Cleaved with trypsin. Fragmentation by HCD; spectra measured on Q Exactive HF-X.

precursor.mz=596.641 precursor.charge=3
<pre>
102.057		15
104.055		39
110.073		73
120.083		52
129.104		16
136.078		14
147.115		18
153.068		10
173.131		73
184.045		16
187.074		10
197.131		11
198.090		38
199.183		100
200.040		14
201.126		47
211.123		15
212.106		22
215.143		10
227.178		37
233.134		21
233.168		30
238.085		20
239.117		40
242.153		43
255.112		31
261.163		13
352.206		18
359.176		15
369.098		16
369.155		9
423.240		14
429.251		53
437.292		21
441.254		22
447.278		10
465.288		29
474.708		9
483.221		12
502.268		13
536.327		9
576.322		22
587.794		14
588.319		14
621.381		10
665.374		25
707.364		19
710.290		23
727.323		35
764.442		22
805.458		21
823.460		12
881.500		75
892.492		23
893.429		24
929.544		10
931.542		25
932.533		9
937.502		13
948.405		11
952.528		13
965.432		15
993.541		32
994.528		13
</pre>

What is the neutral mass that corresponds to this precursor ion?
Computed: 1786.901 Da. Method: (m/z − 1.00728) × 3.

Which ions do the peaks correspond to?
147.115 = y1+ +K, 429.251 = y4+ +PNA, 576.322 = y5+ +F, 707.364 = y6+ +M, 893.429 = y8+ +GE, 215.143 = b2+ +TI, 352.206 = b3+ +H, 423.240 = b4+ +A, 536.327 = b5+ +I, 665.374 = b6+ +E, 764.442 = b7+ +V, 129.104 = y1-H2O+, 201.126 = y2-NH3+, 197.131 = b2-H2O+, 359.176 = internal FPN, 102.057 = imm(E), 104.055 = imm(M), 110.073 = imm(H), 120.083 = imm(F)

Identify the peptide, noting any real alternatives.
* TIHAIEVMGEMFPNAK [0.99]

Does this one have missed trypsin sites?
Missed sites: 0.